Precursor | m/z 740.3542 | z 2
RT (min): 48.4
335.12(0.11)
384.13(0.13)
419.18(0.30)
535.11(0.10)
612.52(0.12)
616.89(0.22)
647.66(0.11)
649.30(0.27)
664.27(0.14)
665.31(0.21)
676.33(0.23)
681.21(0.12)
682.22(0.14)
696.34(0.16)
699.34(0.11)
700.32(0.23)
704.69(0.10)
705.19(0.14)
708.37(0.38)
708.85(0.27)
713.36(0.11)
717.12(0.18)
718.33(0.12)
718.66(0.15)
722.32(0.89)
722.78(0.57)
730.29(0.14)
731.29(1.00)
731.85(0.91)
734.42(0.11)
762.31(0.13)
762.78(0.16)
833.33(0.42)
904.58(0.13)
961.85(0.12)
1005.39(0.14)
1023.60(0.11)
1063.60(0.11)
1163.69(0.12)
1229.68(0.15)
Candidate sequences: {"TLEMTAADTQTAAR": "90%"}
Formula: C59H102N18O24S
Theoretical neutral mass: 1478.7035 Da
Precursor mass error: -6.5 ppm
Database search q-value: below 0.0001
Species: Prymnesium parvum
Neutral mass: 1478.694 Da
Matched peaks:
762.31 y7
904.58 y9
1005.39 y10
1163.69 b11
700.32 b7-H2O
833.33 y8 or b8
731.29 prec-H2O^2+

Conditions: The origin of the sample is Prymnesium parvum. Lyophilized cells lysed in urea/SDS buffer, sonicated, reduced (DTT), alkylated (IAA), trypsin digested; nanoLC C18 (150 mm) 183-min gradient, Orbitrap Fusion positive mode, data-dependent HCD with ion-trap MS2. Sample details: strain: 12B1; material: lyophilized cell pellet; extract: tryptic peptides (urea/SDS lysate). The digest was prepared with trypsin. The mass spectrometer used was Orbitrap Fusion, with CID as the fragmentation method. Fragment m/z values are accurate only to about 0.5.